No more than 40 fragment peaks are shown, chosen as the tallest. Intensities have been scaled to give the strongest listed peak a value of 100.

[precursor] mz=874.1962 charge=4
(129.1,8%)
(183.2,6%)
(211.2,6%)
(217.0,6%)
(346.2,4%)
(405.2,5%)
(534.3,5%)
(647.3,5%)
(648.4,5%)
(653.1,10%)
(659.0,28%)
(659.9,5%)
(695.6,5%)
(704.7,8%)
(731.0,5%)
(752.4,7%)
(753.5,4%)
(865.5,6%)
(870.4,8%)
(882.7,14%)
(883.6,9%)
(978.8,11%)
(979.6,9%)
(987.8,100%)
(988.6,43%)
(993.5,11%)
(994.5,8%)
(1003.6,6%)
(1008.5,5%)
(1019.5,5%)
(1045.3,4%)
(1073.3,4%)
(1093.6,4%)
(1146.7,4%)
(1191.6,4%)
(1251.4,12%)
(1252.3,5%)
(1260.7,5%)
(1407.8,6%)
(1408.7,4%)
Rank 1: TDEATFSKIPIGFIPLGQTSSLSHTLFAESGNK
Chance of being right: 90%
Modifications: none
Molecular formula: C157H245N39O51
Error: -6.3 ppm
Matched intensity: 58%
Species: Mus musculus
Measured neutral mass: 3492.756 Da
Annotated peaks:
(129.1,8%) <y1-H2O>
(183.2,6%) <unknown>
(211.2,6%) <unknown>
(217.0,6%) <b2>
(346.2,4%) <b3>
(405.2,5%) <y4>
(534.3,5%) <y5>
(647.3,5%) <b6-H2O>
(648.4,5%) <unknown>
(653.1,10%) <unknown>
(659.0,28%) <y19+++>
(659.9,5%) <unknown>
(695.6,5%) <unknown>
(704.7,8%) <unknown>
(731.0,5%) <unknown>
(752.4,7%) <unknown>
(753.5,4%) <unknown>
(865.5,6%) <y8>
(870.4,8%) <unknown>
(882.7,14%) <y17++>
(883.6,9%) <unknown>
(978.8,11%) <y19-H2O++>
(979.6,9%) <unknown>
(987.8,100%) <y19++>
(988.6,43%) <unknown>
(993.5,11%) <b9>
(994.5,8%) <b9 M+1>
(1003.6,6%) <unknown>
(1008.5,5%) <unknown>
(1019.5,5%) <unknown>
(1045.3,4%) <unknown>
(1073.3,4%) <unknown>
(1093.6,4%) <unknown>
(1146.7,4%) <unknown>
(1191.6,4%) <unknown>
(1251.4,12%) <y24++>
(1252.3,5%) <unknown>
(1260.7,5%) <b12>
(1407.8,6%) <b13>
(1408.7,4%) <b13 M+1>

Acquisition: This sample is of Mus musculus origin. Cleaved with trypsin. Mass spectrometer Orbitrap Fusion, fragmentation HCD. Fragments were measured at unit resolution, so match them within 0.5 m/z.